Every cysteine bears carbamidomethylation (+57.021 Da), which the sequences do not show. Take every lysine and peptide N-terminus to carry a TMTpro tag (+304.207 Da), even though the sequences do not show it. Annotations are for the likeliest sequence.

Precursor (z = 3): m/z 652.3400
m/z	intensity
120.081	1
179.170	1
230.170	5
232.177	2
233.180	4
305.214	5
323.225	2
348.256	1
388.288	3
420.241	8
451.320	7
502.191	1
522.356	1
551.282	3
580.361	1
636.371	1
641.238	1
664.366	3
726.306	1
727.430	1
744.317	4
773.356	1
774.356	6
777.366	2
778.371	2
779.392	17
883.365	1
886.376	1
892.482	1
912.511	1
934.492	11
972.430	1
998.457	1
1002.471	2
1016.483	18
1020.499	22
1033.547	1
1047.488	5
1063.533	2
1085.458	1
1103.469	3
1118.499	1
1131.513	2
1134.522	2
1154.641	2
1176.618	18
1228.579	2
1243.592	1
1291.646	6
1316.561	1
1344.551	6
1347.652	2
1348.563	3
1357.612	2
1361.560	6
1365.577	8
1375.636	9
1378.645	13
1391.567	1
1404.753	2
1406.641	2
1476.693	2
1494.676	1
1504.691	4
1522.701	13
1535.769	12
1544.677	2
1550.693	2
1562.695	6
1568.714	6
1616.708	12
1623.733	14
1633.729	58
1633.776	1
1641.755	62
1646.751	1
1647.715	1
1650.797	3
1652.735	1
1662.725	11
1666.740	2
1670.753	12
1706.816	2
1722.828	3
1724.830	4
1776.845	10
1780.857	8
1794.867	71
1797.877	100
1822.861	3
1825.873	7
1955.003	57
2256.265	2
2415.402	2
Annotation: {"451.320": "y1", "580.361": "y2", "727.430": "y3", "912.511": "y5", "1063.533": "y6", "1176.618": "y7", "1291.646": "y8", "1535.769": "y10", "420.241": "b1", "551.282": "b2", "664.366": "b3", "779.392": "b4", "892.482": "b5", "1228.579": "b8", "1375.636": "b9", "1504.691": "b10", "636.371": "a3", "1347.652": "a9", "1476.693": "a10", "1955.003": "precursor", "120.081": "imm(F)", "305.214": "cleaved tag"}
Peptide: DMIDLEANFEK with a sodium ion in place of a proton (+21.982 Da); the site is not settled
Match probability: 0.40
Measured neutral mass: 1953.998 Da

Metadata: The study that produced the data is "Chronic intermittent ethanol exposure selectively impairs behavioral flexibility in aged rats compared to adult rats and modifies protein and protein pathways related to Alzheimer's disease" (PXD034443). Biological source: Rattus norvegicus. Experimental condition: material: hippocampus; time: aged (70 weeks old at start); tmt mix: ethanol gavage and water gavage rats; fraction: 20. Protein digestion was performed with trypsin. The instrument in this experiment was Q Exactive HF.